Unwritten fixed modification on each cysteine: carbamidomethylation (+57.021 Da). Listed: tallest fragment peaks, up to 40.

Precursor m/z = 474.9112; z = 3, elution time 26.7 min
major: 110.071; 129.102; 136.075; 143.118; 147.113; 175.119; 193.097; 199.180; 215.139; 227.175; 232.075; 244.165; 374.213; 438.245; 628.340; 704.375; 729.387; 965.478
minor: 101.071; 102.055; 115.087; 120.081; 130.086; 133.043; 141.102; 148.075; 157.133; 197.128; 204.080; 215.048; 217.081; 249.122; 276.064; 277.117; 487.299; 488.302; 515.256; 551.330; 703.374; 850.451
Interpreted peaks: 147.113 = y1 +K; 244.165 = y2 +P; 438.245 = y4 +GH; 551.330 = y5 +L; 850.451 = y10; 965.478 = y11 +D; 227.175 = b2 +II; 129.102 = y1-H2O; 130.086 = y1-NH3; 199.180 = a2; 110.071 = immonium H; 133.043 = immonium C(cam)
What it could be: {"IIACDGGGGALGHPK": "almost certain"}
Formula: C60H99N19O19S
Calculated monoisotopic mass: 1421.7085 Da
Precursor mass error: +2.3 ppm
Share of listed intensity explained: 36%
Bonds covered: 7 of 14
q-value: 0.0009
Observed mass: 1421.712 Da

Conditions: Recorded for this sample: material: liver. Protein digestion was performed with trypsin. MS2 fragmentation method: HCD.